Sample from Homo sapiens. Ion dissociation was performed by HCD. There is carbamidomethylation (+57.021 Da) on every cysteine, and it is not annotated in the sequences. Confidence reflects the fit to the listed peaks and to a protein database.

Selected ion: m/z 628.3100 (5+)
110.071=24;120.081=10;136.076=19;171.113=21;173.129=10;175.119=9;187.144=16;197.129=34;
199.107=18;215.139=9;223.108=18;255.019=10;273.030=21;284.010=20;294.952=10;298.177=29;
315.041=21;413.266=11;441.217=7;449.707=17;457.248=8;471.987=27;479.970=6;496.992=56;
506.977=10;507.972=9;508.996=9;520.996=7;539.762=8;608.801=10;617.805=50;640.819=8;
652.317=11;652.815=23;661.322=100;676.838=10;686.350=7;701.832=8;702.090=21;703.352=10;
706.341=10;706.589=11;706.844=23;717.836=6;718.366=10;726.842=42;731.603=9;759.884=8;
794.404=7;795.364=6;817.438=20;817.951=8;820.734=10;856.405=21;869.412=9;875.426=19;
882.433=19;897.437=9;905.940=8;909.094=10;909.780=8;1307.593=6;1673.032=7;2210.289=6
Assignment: LTTPTYGDLNHLVSATMSGVTTCLRFPGQ
Certainty: 60%
Peak identities: 110.071 [imm H] | 120.081 [imm F] | 136.076 [imm Y] | 187.144 [a2] | 197.129 [b2-H2O] | 215.139 [b2] | 298.177 [b3-H2O] | 652.815 [y12-H2O++] | 875.426 [y24+++] | 897.437 [b25+++] | 909.094 [y25+++]